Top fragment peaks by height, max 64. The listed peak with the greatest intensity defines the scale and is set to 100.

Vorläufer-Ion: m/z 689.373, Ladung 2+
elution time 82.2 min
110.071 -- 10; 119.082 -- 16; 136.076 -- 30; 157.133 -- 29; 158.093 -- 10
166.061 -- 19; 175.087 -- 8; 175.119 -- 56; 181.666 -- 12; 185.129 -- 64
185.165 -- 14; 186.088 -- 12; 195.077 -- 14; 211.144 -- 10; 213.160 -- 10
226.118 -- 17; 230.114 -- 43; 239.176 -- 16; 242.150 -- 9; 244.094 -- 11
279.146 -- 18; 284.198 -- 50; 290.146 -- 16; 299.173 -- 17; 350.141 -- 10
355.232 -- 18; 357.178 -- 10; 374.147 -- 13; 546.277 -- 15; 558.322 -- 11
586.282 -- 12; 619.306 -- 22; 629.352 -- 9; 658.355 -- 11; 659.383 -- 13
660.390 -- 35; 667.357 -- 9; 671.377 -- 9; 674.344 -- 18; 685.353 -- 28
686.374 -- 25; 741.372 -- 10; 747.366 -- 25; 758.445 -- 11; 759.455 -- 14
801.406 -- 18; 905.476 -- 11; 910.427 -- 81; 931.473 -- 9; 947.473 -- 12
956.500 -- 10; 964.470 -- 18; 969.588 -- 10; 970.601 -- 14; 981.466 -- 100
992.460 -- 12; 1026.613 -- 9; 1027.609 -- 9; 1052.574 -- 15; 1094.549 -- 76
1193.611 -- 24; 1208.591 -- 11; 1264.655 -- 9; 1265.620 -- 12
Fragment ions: 175.119 -> y_1 | 290.146 -> y_2 | 619.306 -> y_5 | 747.366 -> y_6 | 910.427 -> y_7 | 981.466 -> y_8 | 1094.549 -> y_9 | 1193.611 -> y_10 | 1264.655 -> y_11 | 185.129 -> b_2 | 284.198 -> b_3 | 158.093 -> y_1-NH3 | 157.133 -> a_2 | 185.165 -> internal VL-CO | 213.160 -> internal VL | 355.232 -> internal AVLA | 136.076 -> Y immonium
Candidate: IAVLAYQSLEDR
Confidence: 99%
Elemental formula: C61H100N16O20 | Theoretical neutral mass: 1376.7300 Da | Share of listed intensity explained: 49% | Bond coverage: 9 of 11 | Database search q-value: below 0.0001 | Protein: Ribosomal RNA small subunit methyltransferase H (rsmH, P9WJP1) | Location: 308-319 | Taxon: Mycobacterium tuberculosis

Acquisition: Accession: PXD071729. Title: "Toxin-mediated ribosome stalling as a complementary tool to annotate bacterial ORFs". The biological material was derived from Mycobacterium tuberculosis H37Rv. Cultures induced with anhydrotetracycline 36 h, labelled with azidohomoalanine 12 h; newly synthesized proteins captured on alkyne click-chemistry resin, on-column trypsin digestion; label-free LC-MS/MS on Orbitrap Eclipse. The proteins were cleaved with trypsin. Instrument for these spectra: Orbitrap Eclipse.